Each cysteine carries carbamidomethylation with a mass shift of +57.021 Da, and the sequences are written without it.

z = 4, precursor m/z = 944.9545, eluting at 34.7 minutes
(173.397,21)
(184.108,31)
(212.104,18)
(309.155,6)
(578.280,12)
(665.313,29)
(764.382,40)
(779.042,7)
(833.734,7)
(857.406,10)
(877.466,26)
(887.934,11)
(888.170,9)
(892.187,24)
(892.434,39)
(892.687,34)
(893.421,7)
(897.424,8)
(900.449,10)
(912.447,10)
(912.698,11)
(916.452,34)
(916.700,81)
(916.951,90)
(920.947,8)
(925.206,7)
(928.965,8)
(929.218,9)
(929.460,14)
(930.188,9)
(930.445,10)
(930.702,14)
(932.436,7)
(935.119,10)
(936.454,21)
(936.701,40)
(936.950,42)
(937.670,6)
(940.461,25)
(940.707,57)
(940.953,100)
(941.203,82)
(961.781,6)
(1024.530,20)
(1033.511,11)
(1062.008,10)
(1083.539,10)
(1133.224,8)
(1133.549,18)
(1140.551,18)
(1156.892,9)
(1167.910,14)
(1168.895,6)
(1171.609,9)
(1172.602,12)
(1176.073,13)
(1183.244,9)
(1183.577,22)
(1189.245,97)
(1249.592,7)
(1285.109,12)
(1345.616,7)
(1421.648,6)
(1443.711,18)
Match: NPPAGSYHLGTIAM[Oxidation]ANTGKPHSN[Deamidated]GSQFFIVSGTSGEK, probability 0.75; else NPPAGSYHLGTIAM[Oxidation]ANTGKPHSNGSQ[Deamidated]FFIVSGTSGEK, probability 0.05; else another sequence or form, probability 0.20
The peaks do not settle the modification site.
Interpreted peaks, assuming the first: 184.108 = a2 | 212.104 = b2 | 309.155 = b3 | 578.280 = y6 | 665.313 = y7 | 764.382 = y8 | 877.466 = y9 | 892.187 = y35++++ | 892.434 = y35++++ M+1 | 892.687 = y35++++ M+2 | 916.452 = y36++++ | 916.700 = y36++++ M+1 | 916.951 = y36++++ M+2 | 928.965 = parent-CH4SO++++ | 929.218 = parent-CH4SO++++ M+1 | 929.460 = parent-CH4SO++++ M+2 | 940.707 = parent-NH3++++ | 940.953 = b19-NH3++ | 1024.530 = y10 | 1083.539 = y21++ | 1133.224 = y33+++ | 1133.549 = y33+++ M+1 | 1140.551 = y22++ | 1156.892 = y34+++ | 1171.609 = y11 | 1176.073 = y23++ | 1189.245 = y35+++ | 1249.592 = y24++ | 1285.109 = y25++ | 1443.711 = y14

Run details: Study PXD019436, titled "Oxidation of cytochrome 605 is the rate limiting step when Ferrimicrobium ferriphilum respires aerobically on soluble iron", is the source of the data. The sample comes from Ferrimicrobium acidiphilum DSM 19497. Sample conditions: run type: fraction series; strain: DSM 19497; material: cells; fraction: basic reverse phase fraction 02. Peptides were generated by digestion with trypsin. The instrument was Orbitrap Fusion, and the fragmentation method was HCD.